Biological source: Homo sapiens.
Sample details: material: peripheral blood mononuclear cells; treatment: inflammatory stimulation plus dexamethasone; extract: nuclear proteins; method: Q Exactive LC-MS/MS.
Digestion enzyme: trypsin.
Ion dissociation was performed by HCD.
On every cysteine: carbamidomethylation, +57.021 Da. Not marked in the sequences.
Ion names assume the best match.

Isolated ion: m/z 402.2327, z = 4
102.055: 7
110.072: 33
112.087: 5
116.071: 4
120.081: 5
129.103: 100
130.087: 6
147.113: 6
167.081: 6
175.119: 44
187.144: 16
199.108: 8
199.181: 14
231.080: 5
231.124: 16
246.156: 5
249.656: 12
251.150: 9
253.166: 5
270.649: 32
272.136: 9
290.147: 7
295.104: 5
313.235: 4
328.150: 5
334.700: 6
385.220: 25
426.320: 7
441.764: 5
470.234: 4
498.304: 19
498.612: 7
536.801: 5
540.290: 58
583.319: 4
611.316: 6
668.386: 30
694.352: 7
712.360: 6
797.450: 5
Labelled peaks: y1 +R at 175.12, y2 +D at 290.15, y4 +HL at 540.29, y4^2 at 270.65, y5 +K at 668.39, y5^2 at 334.70, y7^2 +TI at 441.76, b4 at 498.30, b4^2 at 249.66, y2-18 at 272.14, y3-18 at 385.22, a2 at 199.18, int(HL) at 251.15, int(PET) at 328.15, immonium E at 102.06, immonium H at 110.07, immonium R-17 at 112.09
Best hit: LIRDPETIKHLDR
ID confidence: 99%
Could also be: none close
Modifications: none
Protein match: Serine-protein kinase ATM (ATM, Q13315)
Residues: 33-45
Protein's organism: Homo sapiens
Observed mass: 1604.902 Da